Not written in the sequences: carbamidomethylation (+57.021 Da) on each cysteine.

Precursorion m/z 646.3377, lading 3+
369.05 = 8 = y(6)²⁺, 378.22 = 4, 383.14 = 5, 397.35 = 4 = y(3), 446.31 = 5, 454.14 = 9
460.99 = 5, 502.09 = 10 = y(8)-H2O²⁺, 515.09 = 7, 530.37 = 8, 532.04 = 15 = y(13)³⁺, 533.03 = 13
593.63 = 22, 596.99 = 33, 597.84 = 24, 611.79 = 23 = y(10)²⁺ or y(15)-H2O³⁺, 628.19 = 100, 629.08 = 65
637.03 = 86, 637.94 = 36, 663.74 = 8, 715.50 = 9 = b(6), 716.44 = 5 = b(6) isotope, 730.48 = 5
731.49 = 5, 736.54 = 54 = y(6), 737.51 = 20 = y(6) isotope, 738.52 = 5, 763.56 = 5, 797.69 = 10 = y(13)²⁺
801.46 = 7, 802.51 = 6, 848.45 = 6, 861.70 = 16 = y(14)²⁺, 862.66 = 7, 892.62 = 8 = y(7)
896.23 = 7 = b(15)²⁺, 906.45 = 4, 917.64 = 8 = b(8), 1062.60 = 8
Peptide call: SQKEEISDQK(fo)PIEHIK (prob. 0.75) / SQKEEIS(fo)DQKPIEHIK (prob. 0.10)
Protein: SWI/SNF complex subunit SWI3 (SWI3, P32591)
Location: 639-654
Taxon: Saccharomyces cerevisiae

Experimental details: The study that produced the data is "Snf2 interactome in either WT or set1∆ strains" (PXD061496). The sample under study is from Saccharomyces cerevisiae. Snf2-GFP nanobody pull-downs; proteins stacked in NuPAGE gel, in-gel trypsin digestion. Recorded for this sample: material: Snf2-GFP affinity purification; extract: GFP nanobody pull-down, in-gel trypsin digest. The digest was prepared with trypsin. The instrument was Orbitrap Fusion. Fragments were measured at unit resolution, so match them within 0.5 m/z.